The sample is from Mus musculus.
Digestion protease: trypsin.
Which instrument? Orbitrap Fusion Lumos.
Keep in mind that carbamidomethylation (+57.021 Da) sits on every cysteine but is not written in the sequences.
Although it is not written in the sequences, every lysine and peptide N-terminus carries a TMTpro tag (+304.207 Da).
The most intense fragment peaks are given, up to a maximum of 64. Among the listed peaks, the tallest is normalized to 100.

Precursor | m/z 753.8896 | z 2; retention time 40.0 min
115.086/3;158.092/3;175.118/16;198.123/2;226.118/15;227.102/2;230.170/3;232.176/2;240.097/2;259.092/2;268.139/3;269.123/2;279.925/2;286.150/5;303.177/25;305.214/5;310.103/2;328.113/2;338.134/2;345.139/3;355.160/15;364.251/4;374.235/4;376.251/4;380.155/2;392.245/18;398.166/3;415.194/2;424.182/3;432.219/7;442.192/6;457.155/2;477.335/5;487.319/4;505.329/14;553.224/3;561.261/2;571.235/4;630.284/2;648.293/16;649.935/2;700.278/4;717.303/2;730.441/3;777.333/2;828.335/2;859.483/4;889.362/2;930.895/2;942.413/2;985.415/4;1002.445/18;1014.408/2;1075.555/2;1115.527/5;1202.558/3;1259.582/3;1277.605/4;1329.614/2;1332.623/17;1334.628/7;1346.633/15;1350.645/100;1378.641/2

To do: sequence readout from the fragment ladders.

Precursor m/z = 753.8896, charge = 2+, neutral mass = 1505.765 Da.

The y series goes from the C-terminus, and its starting value is water plus a proton (19.018):
y1 175.118: +156.100 = R
y2 303.177: +128.059 = Q
y3 432.219: +129.042 = E
y4 561.261: +129.042 = E
y5 648.293: +87.032 = S
y6 777.333: +129.040 = E
y8 1002.445: +225.112 = perhaps P + Q (order unknown)
y9 1115.527: +113.082 = L/I
Last y ion to whole peptide (MH+): 391.24 = S with the terminal +304.21

The b-ion series, read from the N-terminus, with a start of 1.007 (one proton):
b1 392.245: +391.238 = S with the terminal +304.21
b2 505.329: +113.084 = L/I
b4 730.441: +225.112 = perhaps P + Q (order unknown)
b5 859.483: +129.042 = E
b7 1075.555: +216.072 = perhaps D + T, or E + S (order unknown)
The gap from the last b ion to the whole peptide (MH+, less water) is 413.21, which corresponds to an unresolved gap

What the steps support is SL{225.112}ESEEQR; they leave the rest open. L stands for leucine or isoleucine, which have the same mass.

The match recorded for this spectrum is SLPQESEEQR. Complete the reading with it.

225.112 Da is PQ, whose residues add up to 225.111.
Its calculated mass is 1505.765 Da, and the precursor gives 1505.765.

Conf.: 0.99
Ions assigned:
- 303.177: y2
- 392.245: b1
- 1002.445: y8
- 648.293: y5
- 175.118: y1
- 355.160: int. PQE
- 505.329: b2
- 432.219: y3
- 442.192: int. PQES
- 1115.527: y9
- 305.214: whole tag
- 286.150: y2-NH3
- 477.335: a2
- 571.235: int. PQESE
- 487.319: b2-H2O
- 700.278: int. PQESEE
- 364.251: a1
- 985.415: y8-NH3
- 859.483: b5
- 158.092: y1-NH3
- 730.441: b4
- 345.139: int. QES
- 777.333: y6
- 1075.555: b7
- 630.284: y5-H2O
- 561.261: y4
- 415.194: y3-NH3